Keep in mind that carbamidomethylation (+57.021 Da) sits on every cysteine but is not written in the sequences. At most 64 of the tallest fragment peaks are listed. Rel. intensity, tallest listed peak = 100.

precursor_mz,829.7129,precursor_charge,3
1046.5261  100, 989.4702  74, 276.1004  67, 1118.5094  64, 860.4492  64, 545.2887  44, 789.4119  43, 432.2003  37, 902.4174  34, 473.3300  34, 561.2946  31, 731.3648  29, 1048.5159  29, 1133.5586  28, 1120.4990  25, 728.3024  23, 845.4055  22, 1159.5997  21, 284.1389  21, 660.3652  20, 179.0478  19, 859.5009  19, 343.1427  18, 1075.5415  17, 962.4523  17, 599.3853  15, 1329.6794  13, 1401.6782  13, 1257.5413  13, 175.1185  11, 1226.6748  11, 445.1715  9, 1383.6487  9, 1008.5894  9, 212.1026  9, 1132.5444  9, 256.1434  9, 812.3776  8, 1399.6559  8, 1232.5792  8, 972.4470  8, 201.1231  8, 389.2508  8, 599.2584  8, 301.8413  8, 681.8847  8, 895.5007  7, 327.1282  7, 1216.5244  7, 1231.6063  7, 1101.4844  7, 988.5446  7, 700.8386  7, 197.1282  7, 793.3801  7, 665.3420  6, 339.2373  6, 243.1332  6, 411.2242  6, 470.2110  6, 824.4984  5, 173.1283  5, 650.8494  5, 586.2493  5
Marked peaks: 179.0478 (y1), 276.1004 (y2), 432.2003 (y3), 545.2887 (y4), 731.3648 (y5), 845.4055 (y6), 902.4174 (y7), 989.4702 (y8), 1118.5094 (y9), 1231.6063 (y10), 1399.6559 (y12), 201.1231 (b2), 972.4470 (y8-NH3), 1101.4844 (y9-NH3), 343.1427 (b3-H2O), 173.1283 (a2), 411.2242 (EPAI internal), 445.1715 (WEE internal), 599.2584 (PWWE internal), 728.3024 (PWWEE internal)
Best candidate: ISCPWWEEPAIESGNWLRPC
Assignment confidence: 0.99
Molecular formula: C112H159N29O32S2; Precursor mass error: +0.9 ppm; Bond coverage: 12 of 19; Protein match: Uncharacterized protein (SMACR_03622, A0A8S9A2C8); Location: 139-158; Protein's organism: Sordaria macrospora; Termini: one end was not made by the enzyme; Stretches of unproven order: I1-S2, C3-E8, P9-A10

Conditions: Sample species: Sordaria macrospora. The sample: strain: R19027 (wild type); genotype: wild type; genome: PRJNA391581; material: mycelium; time: 7 days; medium: BMM liquid medium; method: trypsin digestion, pH 8. Peptides were produced with trypsin as the protease.